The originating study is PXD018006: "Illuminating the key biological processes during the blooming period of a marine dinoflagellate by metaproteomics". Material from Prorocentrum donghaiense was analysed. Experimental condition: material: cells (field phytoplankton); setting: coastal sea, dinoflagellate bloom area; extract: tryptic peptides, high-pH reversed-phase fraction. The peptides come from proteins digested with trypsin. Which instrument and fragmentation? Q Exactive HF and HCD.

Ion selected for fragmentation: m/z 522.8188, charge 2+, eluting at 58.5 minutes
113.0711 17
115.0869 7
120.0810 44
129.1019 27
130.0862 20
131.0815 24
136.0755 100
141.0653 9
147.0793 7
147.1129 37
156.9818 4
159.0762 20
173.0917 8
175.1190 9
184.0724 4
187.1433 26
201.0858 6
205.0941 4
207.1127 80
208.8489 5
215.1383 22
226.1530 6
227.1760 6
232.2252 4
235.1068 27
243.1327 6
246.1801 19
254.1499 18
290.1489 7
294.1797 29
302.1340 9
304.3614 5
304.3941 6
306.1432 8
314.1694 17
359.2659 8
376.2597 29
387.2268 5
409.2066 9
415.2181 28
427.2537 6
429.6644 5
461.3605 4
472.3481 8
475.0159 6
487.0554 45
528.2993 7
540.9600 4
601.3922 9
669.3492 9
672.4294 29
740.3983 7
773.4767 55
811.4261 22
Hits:
  GTITAELIVK: 99%
Mods: none
Chemical formula: C47H85N11O15
Error: +0.4 ppm
Observed mass: 1043.623 Da
Order taken from the database: G1-T2
Marked peaks: y1 (147.1129); y2 (246.1801); y3 (359.2659); y4 (472.3481); y5 (601.3922); y6 (672.4294); y7 (773.4767); b2 (159.0762); y1-H2O (129.1019); y1-NH3 (130.0862); b2-H2O (141.0653); b3-H2O (254.1499); a2 (131.0815); internal TAE (302.1340); internal AEL (314.1694); internal TITA (387.2268); internal ITAE (415.2181); internal AELI (427.2537)